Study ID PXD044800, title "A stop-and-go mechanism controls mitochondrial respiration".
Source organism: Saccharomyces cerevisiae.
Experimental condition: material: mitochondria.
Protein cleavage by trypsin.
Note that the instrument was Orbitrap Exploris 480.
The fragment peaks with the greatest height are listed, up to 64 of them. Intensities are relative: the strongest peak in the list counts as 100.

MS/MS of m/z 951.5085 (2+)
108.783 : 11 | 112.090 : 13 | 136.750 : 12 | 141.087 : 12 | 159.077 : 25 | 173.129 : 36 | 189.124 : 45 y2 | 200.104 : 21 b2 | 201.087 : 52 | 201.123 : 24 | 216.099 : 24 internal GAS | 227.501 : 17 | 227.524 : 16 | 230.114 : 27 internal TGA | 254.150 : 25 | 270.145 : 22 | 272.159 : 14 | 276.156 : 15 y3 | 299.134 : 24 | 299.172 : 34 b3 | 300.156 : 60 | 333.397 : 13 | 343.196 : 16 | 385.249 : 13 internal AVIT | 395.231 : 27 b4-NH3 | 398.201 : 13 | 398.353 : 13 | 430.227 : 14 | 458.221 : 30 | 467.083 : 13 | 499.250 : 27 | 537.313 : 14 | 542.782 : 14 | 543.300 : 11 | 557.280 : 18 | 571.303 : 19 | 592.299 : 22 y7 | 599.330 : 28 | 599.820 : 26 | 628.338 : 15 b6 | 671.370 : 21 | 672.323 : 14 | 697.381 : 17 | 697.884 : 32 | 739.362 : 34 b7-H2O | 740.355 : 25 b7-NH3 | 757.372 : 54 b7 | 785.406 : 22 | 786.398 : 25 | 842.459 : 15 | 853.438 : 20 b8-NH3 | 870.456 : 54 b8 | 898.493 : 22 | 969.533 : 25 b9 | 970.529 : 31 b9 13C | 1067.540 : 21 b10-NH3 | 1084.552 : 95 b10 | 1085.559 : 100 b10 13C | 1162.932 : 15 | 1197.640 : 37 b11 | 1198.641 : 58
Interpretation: QAVITN[Deamidated]ELVDIITGASSLG
Estimated confidence: tentative, 50%
Alternatives: Q[Deamidated]AVITNELVDIITGASSLG (tentative, 45%)
The fragments leave the site open.
Protein match: ATP synthase subunit gamma, mitochondrial (ATP3, P38077); Species: Saccharomyces cerevisiae